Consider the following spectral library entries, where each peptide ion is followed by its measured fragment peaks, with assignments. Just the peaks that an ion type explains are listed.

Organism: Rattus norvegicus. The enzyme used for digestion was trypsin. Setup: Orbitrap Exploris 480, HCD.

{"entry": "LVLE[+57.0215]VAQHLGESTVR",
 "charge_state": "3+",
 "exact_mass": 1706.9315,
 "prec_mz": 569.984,
 "mz": [1196.6361, 1097.5707, 1026.5361, 898.4752, 797.9320, 761.4144, 748.3984, 691.8489, 682.8423, 648.3300, 598.8193, 549.2955, 449.7405, 399.2229, 300.1559, 272.1599, 213.1603, 185.1642, 175.1197, 110.0709],
 "h": [306, 634, 328, 798, 169, 696, 577, 324, 189, 999, 421, 240, 316, 293, 441, 260, 414, 781, 189, 234],
 "label": ["y11", "y10", "y9", "y8", "y14++", "y7", "y13++", "y12++", "y12-H2O++", "y6", "y11++", "y10++", "y8++", "internal VLE[+57.0215]", "internal LE[+57.0215]", "internal LE[+57.0215]-CO", "b2", "a2", "y1", "H immonium"]}
Conf.: 90%